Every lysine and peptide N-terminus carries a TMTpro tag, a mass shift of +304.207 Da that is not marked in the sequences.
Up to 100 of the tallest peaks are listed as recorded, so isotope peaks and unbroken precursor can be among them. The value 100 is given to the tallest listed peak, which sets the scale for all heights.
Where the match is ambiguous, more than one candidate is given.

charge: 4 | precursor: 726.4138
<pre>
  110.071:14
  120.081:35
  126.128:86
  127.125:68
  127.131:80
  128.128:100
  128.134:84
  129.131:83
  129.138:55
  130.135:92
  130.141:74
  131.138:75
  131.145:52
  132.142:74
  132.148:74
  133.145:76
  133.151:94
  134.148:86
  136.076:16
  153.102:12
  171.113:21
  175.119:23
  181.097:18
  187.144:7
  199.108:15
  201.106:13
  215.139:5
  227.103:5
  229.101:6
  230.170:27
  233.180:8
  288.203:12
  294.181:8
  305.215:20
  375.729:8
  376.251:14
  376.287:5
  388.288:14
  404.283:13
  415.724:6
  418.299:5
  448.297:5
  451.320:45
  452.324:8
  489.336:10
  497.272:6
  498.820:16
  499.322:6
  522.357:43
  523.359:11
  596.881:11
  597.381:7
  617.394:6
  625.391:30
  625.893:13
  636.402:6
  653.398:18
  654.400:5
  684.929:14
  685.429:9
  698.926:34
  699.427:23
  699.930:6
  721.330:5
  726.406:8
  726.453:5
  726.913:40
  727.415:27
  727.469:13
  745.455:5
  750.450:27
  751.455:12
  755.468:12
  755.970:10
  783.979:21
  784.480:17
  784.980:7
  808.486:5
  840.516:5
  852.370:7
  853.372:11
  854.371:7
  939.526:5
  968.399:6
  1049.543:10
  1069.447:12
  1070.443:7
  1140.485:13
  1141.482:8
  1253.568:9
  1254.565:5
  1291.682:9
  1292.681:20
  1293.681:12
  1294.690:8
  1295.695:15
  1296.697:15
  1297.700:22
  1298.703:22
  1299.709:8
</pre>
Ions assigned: 451.320 -> y(1) +K, 522.357 -> y(2) +A, 653.398 -> y(3) +M, 750.450 -> y(4) +P, 375.729 -> y(4)^2, 376.251 -> b(1) +A, 448.297 -> b(3)^2 +SK, 498.820 -> b(4)^2 +T, 596.881 -> b(6)^2 +PV, 625.391 -> b(7)^2 +G, 698.926 -> b(8)^2 +F, 755.468 -> b(9)^2 +I, 783.979 -> b(10)^2 +G, 840.516 -> b(11)^2 +L, 120.081 -> immonium F, 305.215 -> intact tag, 126.128 -> reporter ion, 127.125 -> reporter ion, 127.131 -> reporter ion, 128.128 -> reporter ion, 128.134 -> reporter ion, 129.131 -> reporter ion, 129.138 -> reporter ion, 130.135 -> reporter ion, 130.141 -> reporter ion, 131.138 -> reporter ion, 131.145 -> reporter ion, 132.142 -> reporter ion, 132.148 -> reporter ion, 133.145 -> reporter ion, 133.151 -> reporter ion, 134.148 -> reporter ion, 452.324 -> y(1) isotope, 499.322 -> b(4)^2 isotope, 523.359 -> y(2) isotope, 597.381 -> b(6)^2 isotope, 625.893 -> b(7)^2 isotope, 654.400 -> y(3) isotope, 699.427 -> b(8)^2 isotope, 699.930 -> b(8)^2 2nd isotope, 751.455 -> y(4) isotope, 755.970 -> b(9)^2 isotope, 784.480 -> b(10)^2 isotope, 784.980 -> b(10)^2 2nd isotope
Best match: ASKTPVGFIGLGNMGNPMAK [0.99]
PTMs: only the fixed ones
Elemental formula: C111[13C]21H219N27[15N]6O34S2
Precursor error: -4.5 ppm
From protein: 3-hydroxyisobutyrate dehydrogenase, mitochondrial (HIBADH, P31937)
Location: 37-56
Species: Homo sapiens
Measured neutral mass: 2901.626 Da
Specificity: one end was not made by the enzyme

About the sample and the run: The biological material was derived from Homo sapiens. Conditions of this sample: strain: LNCaP; material: nuclear lysate. Peptides were produced with trypsin as the protease. Acquisition details: instrument Orbitrap Exploris 480, fragmentation HCD.